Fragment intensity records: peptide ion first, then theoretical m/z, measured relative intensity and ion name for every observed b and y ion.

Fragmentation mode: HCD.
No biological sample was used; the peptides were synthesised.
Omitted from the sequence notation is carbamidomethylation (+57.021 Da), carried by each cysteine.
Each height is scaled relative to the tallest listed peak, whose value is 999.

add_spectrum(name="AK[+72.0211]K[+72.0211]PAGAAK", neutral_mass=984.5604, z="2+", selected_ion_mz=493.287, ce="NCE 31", mz_array=[514.298, 714.414, 147.113, 272.160, 472.277, 457.769, 289.187, 346.208, 218.150, 417.246, 349.198, 768.425, 357.711, 640.366, 320.687, 697.388, 914.531, 839.462], intensity_array=[999, 728, 519, 507, 281, 153, 112, 103, 95, 89, 60, 38, 37, 14, 13, 11, 6, 4], assignment=["y6", "y7", "y1", "b2", "b3", "y8^2", "y3", "y4", "y2", "y5", "b6^2", "b7", "y7^2", "b5", "b5^2", "b6", "y8", "b8"])

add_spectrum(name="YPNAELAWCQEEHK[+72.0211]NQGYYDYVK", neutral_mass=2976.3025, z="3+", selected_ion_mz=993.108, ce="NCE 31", mz_array=[147.113, 375.166, 409.245, 246.181, 261.123, 524.271, 743.852, 575.246, 1149.521, 907.420, 688.330, 446.203, 1349.637, 687.335, 872.894, 1486.696, 850.398, 808.373, 1744.781, 1035.478, 759.367, 945.446, 1016.939, 936.924, 1872.840, 1105.477], intensity_array=[999, 455, 440, 354, 352, 330, 298, 294, 275, 225, 196, 184, 183, 161, 108, 104, 97, 89, 79, 76, 47, 45, 41, 36, 11, 11], assignment=["y1", "b3", "y3", "y2", "b2", "y4", "y11^2", "b5", "y9", "y7", "b6", "b4", "y10", "y5", "y13^2", "y11", "y6", "y12^2", "y13", "y8", "b7", "b8", "y15^2", "y14^2", "y14", "b9"])

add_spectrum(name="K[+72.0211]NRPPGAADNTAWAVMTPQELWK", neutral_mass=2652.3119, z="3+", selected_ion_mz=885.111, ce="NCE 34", mz_array=[800.430, 1265.623, 1032.518, 147.113, 901.478, 1202.624, 1131.587, 761.873, 979.496, 726.355, 633.315, 575.319, 864.469, 597.797, 446.276, 315.166, 400.719, 333.190, 333.192, 471.267], intensity_array=[999, 763, 734, 732, 592, 507, 466, 405, 375, 322, 278, 271, 270, 262, 215, 200, 169, 168, 168, 156], assignment=["y6", "b12", "y8", "y1", "y7", "y10", "y9", "b14^2", "b9", "b13^2", "b12^2", "y4", "b8", "b11^2", "y3", "b2", "y6^2", "b5^2", "y2", "b3"])

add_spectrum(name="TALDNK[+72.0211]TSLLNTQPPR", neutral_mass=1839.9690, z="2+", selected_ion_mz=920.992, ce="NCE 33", mz_array=[369.224, 1126.621, 1025.574, 712.374, 825.458, 175.119, 173.092, 938.542, 1326.738, 598.331, 1440.781, 497.283, 1555.807, 715.362, 272.172, 515.246, 1129.610, 401.203, 286.176, 816.410, 1668.891, 903.442], intensity_array=[999, 909, 592, 446, 429, 290, 282, 224, 201, 150, 145, 144, 130, 98, 87, 72, 70, 60, 47, 20, 15, 14], assignment=["y3", "y10", "y9", "y6", "y7", "y1", "b2", "y8", "y11", "y5", "y12", "y4", "y13", "b6", "y2", "b5", "b10", "b4", "b3", "b7", "y14", "b8"])

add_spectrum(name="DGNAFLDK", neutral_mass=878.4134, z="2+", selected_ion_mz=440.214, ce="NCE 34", mz_array=[262.140, 147.113, 375.224, 522.292, 593.329, 287.099, 173.056, 707.372, 358.136, 764.394], intensity_array=[999, 751, 751, 459, 337, 290, 287, 145, 79, 53], assignment=["y2", "y1", "y3", "y4", "y5", "b3", "b2", "y6", "b4", "y7"])

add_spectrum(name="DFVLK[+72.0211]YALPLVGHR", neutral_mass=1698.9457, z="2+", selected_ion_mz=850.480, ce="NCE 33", mz_array=[1025.589, 678.405, 862.526, 263.103, 362.171, 1225.705, 791.489, 1338.789, 175.119, 369.199, 475.255, 675.371, 468.268, 838.435, 909.472, 1437.858, 581.352, 312.178, 613.356, 669.898, 513.298], intensity_array=[999, 680, 551, 536, 503, 426, 281, 243, 146, 122, 109, 72, 46, 34, 26, 24, 16, 14, 14, 4, 4], assignment=["y9", "y6", "y8", "b2", "b3", "y10", "y7", "y11", "y1", "y3", "b4", "b5", "y4", "b6", "b7", "y12", "y5", "y2", "y10^2", "y11^2", "y9^2"])

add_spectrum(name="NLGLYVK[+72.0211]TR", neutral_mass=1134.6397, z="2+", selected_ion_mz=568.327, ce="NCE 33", mz_array=[908.520, 738.414, 228.134, 175.119, 575.351, 285.156, 476.283, 851.499, 276.167, 398.240], intensity_array=[999, 502, 367, 347, 218, 196, 164, 140, 40, 34], assignment=["y7", "y5", "b2", "y1", "y4", "b3", "y3", "y6", "y2", "b4"])

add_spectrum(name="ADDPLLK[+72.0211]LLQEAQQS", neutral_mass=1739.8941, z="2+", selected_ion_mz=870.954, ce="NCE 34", mz_array=[825.435, 625.319, 399.151, 938.519, 234.108, 512.235, 302.098, 362.167, 754.404, 187.071, 433.204, 106.050, 1051.603, 690.305], intensity_array=[999, 689, 537, 512, 509, 463, 213, 181, 157, 125, 110, 86, 77, 58], assignment=["b7", "b6", "b4", "b8", "y2", "b5", "b3", "y3", "b13^2", "b2", "y4", "y1", "b9", "y6"])

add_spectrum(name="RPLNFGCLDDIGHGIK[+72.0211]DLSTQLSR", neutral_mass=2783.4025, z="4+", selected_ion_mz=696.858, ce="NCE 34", mz_array=[691.373, 604.341, 685.378, 481.288, 503.294, 375.235, 919.484, 1289.706, 913.966, 175.119, 804.457, 1119.600, 262.151, 628.357, 343.193, 713.886, 970.508, 367.245, 856.452, 776.870, 742.397, 1358.652, 933.470, 798.939, 314.682, 1552.733, 679.830, 254.161, 1232.684, 844.423, 1079.034, 302.674], intensity_array=[999, 553, 534, 451, 406, 347, 328, 306, 302, 295, 248, 182, 176, 163, 161, 151, 151, 124, 117, 117, 108, 97, 80, 72, 69, 66, 64, 62, 60, 47, 38, 25], assignment=["y6", "y5", "b6", "b4", "y4", "y3", "y8", "y11", "y16^2", "y1", "y7", "y9", "y2", "b5", "b6^2", "y12^2", "y17^2", "b3", "y15^2", "b14^2", "y13^2", "b12", "b16^2", "y14^2", "b5^2", "b14", "b12^2", "b2", "y10", "y22^3", "y19^2", "y5^2"])

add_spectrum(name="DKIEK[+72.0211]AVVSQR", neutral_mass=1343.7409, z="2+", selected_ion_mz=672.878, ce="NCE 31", mz_array=[988.542, 659.383, 175.119, 244.129, 1101.626, 390.210, 859.500, 588.346, 357.213, 489.278, 486.256, 686.372, 757.409, 955.546, 856.477, 615.364, 494.775, 1170.636, 430.253], intensity_array=[999, 587, 547, 538, 485, 434, 402, 352, 327, 275, 267, 256, 152, 72, 38, 34, 19, 12, 4], assignment=["y8", "y6", "y1", "b2", "y9", "y3", "y7", "y5", "b3", "y4", "b4", "b5", "b6", "b8", "b7", "y10^2", "y8^2", "b10", "y7^2"])

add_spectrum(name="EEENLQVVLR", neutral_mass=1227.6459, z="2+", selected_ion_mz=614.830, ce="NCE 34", mz_array=[614.398, 486.340, 175.119, 970.568, 387.271, 841.525, 727.482, 288.203, 259.092, 1099.611, 388.135], intensity_array=[999, 777, 661, 578, 523, 469, 445, 375, 194, 36, 34], assignment=["y5", "y4", "y1", "y8", "y3", "y7", "y6", "y2", "b2", "y9", "b3"])